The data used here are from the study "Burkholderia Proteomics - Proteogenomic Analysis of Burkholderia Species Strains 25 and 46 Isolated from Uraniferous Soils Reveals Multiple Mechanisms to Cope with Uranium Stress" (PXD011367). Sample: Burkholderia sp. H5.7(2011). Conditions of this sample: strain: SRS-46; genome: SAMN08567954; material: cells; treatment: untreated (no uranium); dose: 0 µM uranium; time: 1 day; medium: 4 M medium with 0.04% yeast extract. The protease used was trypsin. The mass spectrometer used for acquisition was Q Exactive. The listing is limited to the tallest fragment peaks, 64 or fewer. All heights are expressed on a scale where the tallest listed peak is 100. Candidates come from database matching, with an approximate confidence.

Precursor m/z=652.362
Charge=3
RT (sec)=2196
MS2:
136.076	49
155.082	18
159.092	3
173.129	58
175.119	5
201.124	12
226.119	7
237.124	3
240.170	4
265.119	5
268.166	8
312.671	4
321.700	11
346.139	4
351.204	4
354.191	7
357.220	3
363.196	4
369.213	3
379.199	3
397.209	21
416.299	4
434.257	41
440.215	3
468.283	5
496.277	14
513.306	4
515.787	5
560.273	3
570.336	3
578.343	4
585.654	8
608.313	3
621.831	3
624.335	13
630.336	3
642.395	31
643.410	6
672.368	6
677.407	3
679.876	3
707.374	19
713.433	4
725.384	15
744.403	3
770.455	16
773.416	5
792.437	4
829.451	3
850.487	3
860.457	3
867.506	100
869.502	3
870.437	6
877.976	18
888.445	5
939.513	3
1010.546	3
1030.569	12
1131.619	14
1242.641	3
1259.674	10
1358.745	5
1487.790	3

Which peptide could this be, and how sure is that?
TVPGIEVQTYPGAPEKLR [almost certain, 99%]

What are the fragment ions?
136.076	immonium Y
155.082	PG internal
173.129	a2
175.119	y1
201.124	b2
226.119	PGA internal
237.124	TY-CO internal
265.119	TY internal
268.166	PGI internal
321.700	y5^2
357.220	y6^2
397.209	PGIE internal
416.299	y3
434.257	y8^2
468.283	b5
496.277	PGIEV internal
515.787	y9^2
585.654	y16^3
621.831	y11-NH3^2
624.335	PGIEVQ internal
630.336	y11^2
642.395	y5
679.876	y12^2
713.433	y6
744.403	y13^2
770.455	y7
829.451	y15^2
850.487	y8-NH3
867.506	y8
877.976	y16^2
1030.569	y9
1131.619	y10
1242.641	b12
1259.674	y11
1358.745	y12
1487.790	y13